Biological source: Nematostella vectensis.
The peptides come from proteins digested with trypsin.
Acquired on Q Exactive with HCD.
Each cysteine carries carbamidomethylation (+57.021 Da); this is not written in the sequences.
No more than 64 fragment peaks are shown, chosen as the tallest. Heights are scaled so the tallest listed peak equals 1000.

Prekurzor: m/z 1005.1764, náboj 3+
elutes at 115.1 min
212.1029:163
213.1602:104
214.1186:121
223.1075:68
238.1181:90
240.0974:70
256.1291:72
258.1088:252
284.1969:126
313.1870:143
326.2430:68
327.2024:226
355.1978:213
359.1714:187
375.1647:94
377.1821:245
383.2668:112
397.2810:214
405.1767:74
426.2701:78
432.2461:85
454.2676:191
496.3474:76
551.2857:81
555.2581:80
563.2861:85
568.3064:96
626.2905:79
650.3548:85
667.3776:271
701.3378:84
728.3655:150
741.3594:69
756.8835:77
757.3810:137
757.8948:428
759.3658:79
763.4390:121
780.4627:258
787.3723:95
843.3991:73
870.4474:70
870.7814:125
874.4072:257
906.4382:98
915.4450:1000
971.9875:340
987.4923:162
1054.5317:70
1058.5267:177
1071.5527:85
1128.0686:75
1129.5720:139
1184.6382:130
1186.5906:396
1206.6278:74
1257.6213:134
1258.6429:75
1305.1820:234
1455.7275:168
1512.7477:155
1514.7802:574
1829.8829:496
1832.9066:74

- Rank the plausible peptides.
  EAGFPTGVVNVLPGYGPTAGAAISSHMGIDK (confidence 99%)

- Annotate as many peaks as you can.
  - 432.2461: y(4)
- 563.2861: y(5)
- 787.3723: y(7)
- 874.4072: y(8)
- 987.4923: y(9)
- 1058.5267: y(10)
- 1129.5720: y(11)
- 1186.5906: y(12)
- 1257.6213: y(13)
- 1455.7275: y(15)
- 728.3655: y(15)^2
- 1512.7477: y(16)
- 756.8835: y(16)^2
- 1829.8829: y(19)
- 915.4450: y(19)^2
- 971.9875: y(20)^2
- 1128.0686: y(23)^2
- 1305.1820: y(27)^2
- 258.1088: b(3)
- 405.1767: b(4)
- 759.3658: b(8)
- 1071.5527: b(11)
- 1184.6382: b(12)
- 906.4382: y(19)-H2O^2
- 240.0974: b(3)-H2O
- 741.3594: b(8)-H2O
- 1054.5317: b(11)-NH3
- 377.1821: a(4)
- 213.1602: internal VL
- 214.1186: internal VN
- 238.1181: internal PTG-H2O
- 256.1291: internal PTG
- 313.1870: internal VVN
- 327.2024: internal NVL
- 355.1978: internal PTGV
- 375.1647: internal PGYG
- 426.2701: internal VNVL
- 454.2676: internal PTGVV
- 568.3064: internal PTGVVN
- 757.3810: y(16)^2 M+1

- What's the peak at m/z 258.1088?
  The peak at m/z 258.1088 belongs to b(3), i.e. the first 3 residues (EAG), charge 1+.

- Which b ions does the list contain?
  b3, b4, b8, b11 and b12.

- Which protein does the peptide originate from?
  Aldehyde dehydrogenase domain-containing protein (NEMVEDRAFT_v1g245626, A7SJA5), residues 198 to 228.